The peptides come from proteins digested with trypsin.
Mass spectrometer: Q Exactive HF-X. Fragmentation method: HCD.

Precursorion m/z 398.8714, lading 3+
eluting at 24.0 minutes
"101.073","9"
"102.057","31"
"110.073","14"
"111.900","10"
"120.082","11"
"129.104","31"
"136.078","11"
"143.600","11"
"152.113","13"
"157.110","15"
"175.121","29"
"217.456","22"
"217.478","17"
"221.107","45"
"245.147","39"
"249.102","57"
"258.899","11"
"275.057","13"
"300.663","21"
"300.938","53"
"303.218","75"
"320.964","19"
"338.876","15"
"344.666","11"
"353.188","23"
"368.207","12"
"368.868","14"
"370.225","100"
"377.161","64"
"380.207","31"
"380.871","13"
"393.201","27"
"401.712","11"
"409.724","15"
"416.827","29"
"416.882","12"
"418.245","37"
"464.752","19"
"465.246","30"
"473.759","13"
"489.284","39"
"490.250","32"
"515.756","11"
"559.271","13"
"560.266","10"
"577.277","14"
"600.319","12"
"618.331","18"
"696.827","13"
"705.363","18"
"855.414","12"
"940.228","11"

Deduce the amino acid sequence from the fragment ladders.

At charge 3+, a precursor m/z of 398.8714 gives a neutral mass of 1193.592 Da.

y series from the C-terminal end, starting value H2O + H+ (19.018):
y1 175.121: +156.103 = R
y2 303.218: +128.097 = K
y3 418.245: +115.027 = D
y4 489.284: +71.039 = A
y5 618.331: +129.047 = E
y6 705.363: +87.032 = S
Last y ion to whole peptide (MH+): 489.24 = an unread stretch

b fragments, read from the N-terminus, starting with one proton (1.007):
b2 249.102: +248.095 = a mass that would fit M(+15.99) + T
b3 377.161: +128.059 = Q
b4 490.250: +113.089 = L/I
b5 577.277: +87.027 = S

The steps fix [248.095]QLSEADKR, where a mass stands for residues that they leave open. Any L could be I.

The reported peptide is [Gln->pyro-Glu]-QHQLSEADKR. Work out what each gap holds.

[Gln->pyro-Glu]-QH weighs 248.091, for the gap of 248.095.
Whole peptide: calculated 1193.579 Da, measured 1193.592.

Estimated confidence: 99%
Ion assignments:
  175.121 y1
  303.218 y2
  152.113 y2 2+
  418.245 y3
  489.284 y4
  245.147 y4 2+
  618.331 y5
  705.363 y6
  353.188 y6 2+
  409.724 y7 2+
  473.759 y8 2+
  249.102 b2
  377.161 b3
  490.250 b4
  577.277 b5
  157.110 y1-H2O
  143.600 y2-NH3 2+
  600.319 y5-H2O
  300.663 y5-H2O 2+
  344.666 y6-NH3 2+
  464.752 y8-H2O 2+
  465.246 y8-NH3 2+
  559.271 b5-H2O
  221.107 a2
  393.201 prec-NH3 3+
  101.073 Q immonium
  102.057 E immonium
  110.073 H immonium